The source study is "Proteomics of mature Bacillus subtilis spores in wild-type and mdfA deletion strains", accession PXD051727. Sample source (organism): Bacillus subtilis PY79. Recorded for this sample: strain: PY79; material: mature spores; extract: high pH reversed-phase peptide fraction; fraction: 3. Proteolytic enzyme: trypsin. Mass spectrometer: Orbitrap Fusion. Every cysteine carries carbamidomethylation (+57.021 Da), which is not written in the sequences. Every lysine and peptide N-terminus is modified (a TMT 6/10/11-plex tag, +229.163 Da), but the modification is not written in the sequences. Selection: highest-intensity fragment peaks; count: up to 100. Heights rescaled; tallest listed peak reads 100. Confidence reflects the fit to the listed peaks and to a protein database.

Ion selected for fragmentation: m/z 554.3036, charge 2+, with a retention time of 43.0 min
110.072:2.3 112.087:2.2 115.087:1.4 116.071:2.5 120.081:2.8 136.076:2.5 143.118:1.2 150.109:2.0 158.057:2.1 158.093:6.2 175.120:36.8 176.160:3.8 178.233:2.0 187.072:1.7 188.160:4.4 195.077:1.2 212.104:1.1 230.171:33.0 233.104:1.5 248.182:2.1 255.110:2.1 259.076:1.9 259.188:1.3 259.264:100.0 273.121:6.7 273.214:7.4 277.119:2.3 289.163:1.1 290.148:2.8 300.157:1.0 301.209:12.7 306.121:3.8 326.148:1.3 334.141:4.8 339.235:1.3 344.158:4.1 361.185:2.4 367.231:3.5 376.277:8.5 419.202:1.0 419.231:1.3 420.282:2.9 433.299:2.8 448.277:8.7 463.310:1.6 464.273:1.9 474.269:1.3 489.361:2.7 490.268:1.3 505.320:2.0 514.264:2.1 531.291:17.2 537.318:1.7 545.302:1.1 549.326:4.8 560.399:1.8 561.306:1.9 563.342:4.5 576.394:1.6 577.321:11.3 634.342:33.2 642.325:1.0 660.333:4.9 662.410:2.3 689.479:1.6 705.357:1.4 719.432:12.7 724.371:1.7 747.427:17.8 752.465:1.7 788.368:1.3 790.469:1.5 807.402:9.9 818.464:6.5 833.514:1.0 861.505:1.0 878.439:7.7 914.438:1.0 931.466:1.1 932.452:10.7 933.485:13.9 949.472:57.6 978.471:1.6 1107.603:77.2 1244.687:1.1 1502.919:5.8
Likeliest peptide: AFEGLADR [confident]
Chemical formula: C46[13C]4H79N12[15N]O15
Precursor error: +0.3 ppm
Share of listed intensity explained: 55%
Protein match: Signal recognition particle protein (ffh, P37105)
Residues: 2-9
Neutral mass: 1106.593 Da
Residues the ladder does not order: none
Peak labels: 112.087 = R-NH3 immonium, 120.081 = F immonium, 158.093 = y1-NH3, 175.120 = y1, 230.171 = tag ion, 273.121 = y2-NH3, 273.214 = a1, 290.148 = y2, 300.157 = int EGL, 301.209 = b1, 334.141 = int FEG, 344.158 = y3-NH3, 361.185 = y3, 420.282 = a2, 448.277 = b2, 474.269 = y4, 514.264 = y5-NH3, 531.291 = y5, 545.302 = p-H2O²⁺, 549.326 = a3, 577.321 = b3, 634.342 = b4, 642.325 = y6-H2O, 660.333 = y6, 719.432 = a5, 747.427 = b5, 790.469 = a6, 807.402 = y7, 818.464 = b6, 933.485 = b7, 1107.603 = p